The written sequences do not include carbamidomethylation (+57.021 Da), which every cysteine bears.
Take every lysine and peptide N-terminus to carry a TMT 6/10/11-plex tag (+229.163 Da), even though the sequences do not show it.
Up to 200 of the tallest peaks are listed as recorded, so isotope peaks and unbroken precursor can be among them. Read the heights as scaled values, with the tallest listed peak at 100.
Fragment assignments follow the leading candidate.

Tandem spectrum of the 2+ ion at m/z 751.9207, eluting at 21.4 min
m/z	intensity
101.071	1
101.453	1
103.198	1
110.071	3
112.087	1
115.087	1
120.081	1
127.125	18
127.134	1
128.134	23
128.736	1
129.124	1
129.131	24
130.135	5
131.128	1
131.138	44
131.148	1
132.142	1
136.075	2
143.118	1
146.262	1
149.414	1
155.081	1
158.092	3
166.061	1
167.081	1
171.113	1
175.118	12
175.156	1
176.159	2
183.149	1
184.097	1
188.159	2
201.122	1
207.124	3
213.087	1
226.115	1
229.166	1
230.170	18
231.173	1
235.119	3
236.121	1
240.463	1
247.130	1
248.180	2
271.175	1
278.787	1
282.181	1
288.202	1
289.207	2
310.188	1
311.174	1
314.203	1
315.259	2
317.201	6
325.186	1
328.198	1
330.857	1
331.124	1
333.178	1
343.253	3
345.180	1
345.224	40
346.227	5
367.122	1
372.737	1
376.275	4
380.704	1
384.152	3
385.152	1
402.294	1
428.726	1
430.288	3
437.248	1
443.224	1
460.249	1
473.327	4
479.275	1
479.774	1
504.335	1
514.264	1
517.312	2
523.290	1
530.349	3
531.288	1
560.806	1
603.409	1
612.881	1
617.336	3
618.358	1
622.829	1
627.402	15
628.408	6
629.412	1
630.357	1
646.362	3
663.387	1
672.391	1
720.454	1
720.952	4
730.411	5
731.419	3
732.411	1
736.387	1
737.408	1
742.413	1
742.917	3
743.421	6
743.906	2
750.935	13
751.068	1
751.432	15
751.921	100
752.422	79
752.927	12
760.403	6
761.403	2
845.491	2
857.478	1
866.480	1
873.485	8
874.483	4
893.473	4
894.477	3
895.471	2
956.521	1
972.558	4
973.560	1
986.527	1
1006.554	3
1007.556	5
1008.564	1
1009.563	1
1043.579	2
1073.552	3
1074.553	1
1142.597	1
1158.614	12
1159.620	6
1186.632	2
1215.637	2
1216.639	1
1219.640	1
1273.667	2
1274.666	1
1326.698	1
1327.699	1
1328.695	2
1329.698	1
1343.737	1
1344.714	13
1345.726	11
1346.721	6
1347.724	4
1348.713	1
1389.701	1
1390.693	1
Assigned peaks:
112.087 → immonium R-NH3
127.125 → reporter
127.134 → reporter
128.134 → reporter
129.124 → reporter
129.131 → reporter
130.135 → reporter
131.138 → reporter
131.148 → reporter
132.142 → reporter M+1
143.118 → internal-VA-CO
158.092 → y1-NH3
171.113 → internal-VA
175.118 → y1
201.122 → internal-LS
230.170 → tag ion
231.173 → tag ion M+1
271.175 → y2-NH3
288.202 → y2
289.207 → a1
317.201 → b1
328.198 → y3-NH3
331.124 → internal-SEN
345.224 → y3
346.227 → y3 M+1
402.294 → a2
430.288 → b2
443.224 → y4-NH3
460.249 → y4
514.264 → y5-NH3
517.312 → b3
531.288 → y5
630.357 → y6
646.362 → b4
732.411 → a5
742.917 → prec-H2O^2+
743.421 → prec-NH3^2+
751.921 → prec^2+
752.422 → prec^2+ M+1
752.927 → prec^2+ M+2
760.403 → b5
761.403 → b5 M+1
845.491 → a6
857.478 → y8
873.485 → b6
874.483 → b6 M+1
972.558 → b7
973.560 → b7 M+1
986.527 → y9
1043.579 → b8
1073.552 → y10
1074.553 → y10 M+1
1158.614 → b9
1159.620 → b9 M+1
1186.632 → y11
1215.637 → b10
1216.639 → b10 M+1
1328.695 → b11
1329.698 → b11 M+1
Peptide: SLSENLVADGIR (confident, 99%)
Molecular formula: C61[13C]4H112N17[15N]O22 | Explained intensity: 71% | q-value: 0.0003

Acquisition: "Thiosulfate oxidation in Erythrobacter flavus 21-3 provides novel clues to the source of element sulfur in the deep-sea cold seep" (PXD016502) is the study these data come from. Sampled organism(s): Qipengyuania flava. Sample conditions: strain: 21-3; genome: CP032228; material: cells; genotype: wild type; medium: 2216E marine broth in artificial seawater. Digestion protease: trypsin. Instrument: Q Exactive Plus; fragmentation: HCD.